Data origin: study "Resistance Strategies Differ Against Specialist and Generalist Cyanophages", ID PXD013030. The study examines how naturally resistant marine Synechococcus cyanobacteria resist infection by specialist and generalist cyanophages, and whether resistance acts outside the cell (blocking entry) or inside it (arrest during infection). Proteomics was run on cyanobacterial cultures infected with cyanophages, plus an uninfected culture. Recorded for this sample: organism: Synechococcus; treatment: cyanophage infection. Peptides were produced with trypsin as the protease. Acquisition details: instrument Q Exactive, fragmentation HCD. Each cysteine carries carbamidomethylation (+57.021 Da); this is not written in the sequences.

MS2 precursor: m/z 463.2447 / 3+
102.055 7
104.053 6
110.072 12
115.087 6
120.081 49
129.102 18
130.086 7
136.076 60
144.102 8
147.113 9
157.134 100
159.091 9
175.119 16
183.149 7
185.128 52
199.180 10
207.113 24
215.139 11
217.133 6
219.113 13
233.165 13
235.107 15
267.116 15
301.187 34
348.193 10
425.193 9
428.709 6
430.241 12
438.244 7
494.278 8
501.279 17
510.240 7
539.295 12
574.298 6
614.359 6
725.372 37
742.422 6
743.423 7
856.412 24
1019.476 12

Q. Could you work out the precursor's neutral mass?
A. 1386.712 Da, i.e. (m/z − 1.00728) × 3.

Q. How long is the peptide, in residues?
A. Length: 12 residues.

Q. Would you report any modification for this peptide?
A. None to report.

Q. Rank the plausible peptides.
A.
  ALLAYMWTHPGK 99%

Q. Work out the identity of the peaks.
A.
a2+: 157.134
Y immonium: 136.076
b2+: 185.128
y6+: 725.372
y3+: 301.187
y7+: 856.412
internal AY-CO: 207.113
y1-H2O+: 129.102
internal AY: 235.107
y8+: 1019.476
y5+: 539.295
H immonium: 110.072
internal LAY: 348.193
W immonium: 159.091
y1+: 147.113
internal WTH: 425.193
y1-NH3+: 130.086
y8++: 510.240
y4+: 438.244
M immonium: 104.053
y7++: 428.709

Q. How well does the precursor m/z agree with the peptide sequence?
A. +0.3 ppm, based on a calculated m/z of 463.2446.

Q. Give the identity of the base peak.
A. The signal at m/z 157.134 is annotated a2+: the first 2 residues (AL), charge 1+, minus CO.